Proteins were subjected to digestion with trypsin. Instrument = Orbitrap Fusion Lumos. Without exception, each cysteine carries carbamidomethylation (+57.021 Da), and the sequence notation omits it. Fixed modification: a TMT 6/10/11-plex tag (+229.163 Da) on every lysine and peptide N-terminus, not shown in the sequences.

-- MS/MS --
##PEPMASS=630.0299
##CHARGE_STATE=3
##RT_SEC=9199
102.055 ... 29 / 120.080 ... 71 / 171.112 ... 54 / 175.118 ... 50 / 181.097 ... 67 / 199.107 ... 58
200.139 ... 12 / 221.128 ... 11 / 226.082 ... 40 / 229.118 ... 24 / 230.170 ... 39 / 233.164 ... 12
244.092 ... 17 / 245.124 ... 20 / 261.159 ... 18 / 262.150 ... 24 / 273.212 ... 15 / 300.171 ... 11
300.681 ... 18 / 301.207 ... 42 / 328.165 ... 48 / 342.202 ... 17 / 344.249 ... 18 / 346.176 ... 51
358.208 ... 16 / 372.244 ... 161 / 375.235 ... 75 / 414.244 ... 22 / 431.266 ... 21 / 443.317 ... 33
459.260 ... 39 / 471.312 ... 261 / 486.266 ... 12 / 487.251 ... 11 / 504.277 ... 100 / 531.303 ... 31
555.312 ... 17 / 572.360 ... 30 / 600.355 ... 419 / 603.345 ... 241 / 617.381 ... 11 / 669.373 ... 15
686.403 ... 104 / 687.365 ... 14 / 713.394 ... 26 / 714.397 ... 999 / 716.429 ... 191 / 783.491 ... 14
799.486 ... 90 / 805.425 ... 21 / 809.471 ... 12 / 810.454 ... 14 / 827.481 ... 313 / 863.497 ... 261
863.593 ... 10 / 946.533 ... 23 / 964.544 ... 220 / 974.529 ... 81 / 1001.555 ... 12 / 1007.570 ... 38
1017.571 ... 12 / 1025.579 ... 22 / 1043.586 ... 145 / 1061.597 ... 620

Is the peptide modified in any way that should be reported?
Modifications to report: none.

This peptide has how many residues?
The peptide is 15 residues long.

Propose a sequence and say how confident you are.
* AAVENLPTFLVELSR (confidence 0.99)

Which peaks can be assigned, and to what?
102.06 = E immonium, 120.08 = F immonium, 171.11 = int AV, 175.12 = y1, 181.10 = int PT-H2O, 199.11 = int PT, 226.08 = int EN-H2O, 229.12 = int VE, 230.17 = tag ion, 233.16 = int FL-CO, 244.09 = int EN, 245.12 = y2-NH3, 261.16 = int FL, 262.15 = y2, 273.21 = a1, 301.21 = b1, 328.17 = int PTF-H2O, 342.20 = int LVE, 344.25 = a2, 346.18 = int PTF, 358.21 = y3-NH3, 372.24 = b2, 375.24 = y3, 443.32 = a3, 459.26 = int LPTF, 471.31 = b3, 486.27 = y4-H2O, 487.25 = y4-NH3, 504.28 = y4, 531.30 = y9++, 572.36 = a4, 600.36 = b4, 603.35 = y5, 686.40 = a5, 687.37 = int PTFLVE, 714.40 = b5, 716.43 = y6, 799.49 = a6, 809.47 = b6-H2O, 810.45 = b6-NH3, 827.48 = b6, 863.50 = y7, 946.53 = y8-H2O, 964.54 = y8, 1007.57 = b8-H2O, 1025.58 = b8, 1043.59 = y9-H2O, 1061.60 = y9

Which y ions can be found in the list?
y1, y2, y3, y4, y5, y6, y7, y8 and y9.